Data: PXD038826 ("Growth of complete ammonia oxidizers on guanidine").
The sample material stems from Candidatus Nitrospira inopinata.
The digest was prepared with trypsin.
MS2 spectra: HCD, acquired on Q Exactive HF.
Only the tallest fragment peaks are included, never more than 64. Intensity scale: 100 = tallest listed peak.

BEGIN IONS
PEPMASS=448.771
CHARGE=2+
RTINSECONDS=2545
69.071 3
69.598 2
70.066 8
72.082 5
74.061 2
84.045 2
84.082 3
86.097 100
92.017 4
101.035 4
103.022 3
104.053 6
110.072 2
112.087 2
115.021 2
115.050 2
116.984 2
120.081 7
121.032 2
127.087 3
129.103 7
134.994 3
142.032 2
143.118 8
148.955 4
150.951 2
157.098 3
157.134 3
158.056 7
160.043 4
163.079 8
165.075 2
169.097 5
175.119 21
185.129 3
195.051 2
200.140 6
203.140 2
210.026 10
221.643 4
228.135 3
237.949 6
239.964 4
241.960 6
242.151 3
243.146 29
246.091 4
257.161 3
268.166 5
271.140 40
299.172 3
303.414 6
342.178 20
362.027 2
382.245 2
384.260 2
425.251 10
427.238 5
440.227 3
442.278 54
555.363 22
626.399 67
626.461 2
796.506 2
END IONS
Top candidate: [Carbamyl]-GGIALPAVR
Confidence in the match: probable
Lower-ranked matches: -
Monoisotopic mass: 895.5240 Da; Intensity explained: 73%; Precursor neutral mass: 895.527 Da; Residues the ladder does not order: P6-V8
Annotation: imm L/I = 86.097 | y6 = 626.399 | y4 = 442.278 | b3 = 271.140 | a3 = 243.146 | y5 = 555.363 | y1 = 175.119 | b4 = 342.178 | y4-17 = 425.251 | imm P = 70.066 | b2 = 158.056 | PA internal = 169.097 | PAV internal = 268.166 | imm V = 72.082 | b1 = 101.035 | y4(2+) = 221.643 | y2-17 = 257.161 | IA internal = 185.129 | GIA internal = 242.151 | IA-28 internal = 157.134 | imm R-17 = 112.087 | y8 = 796.506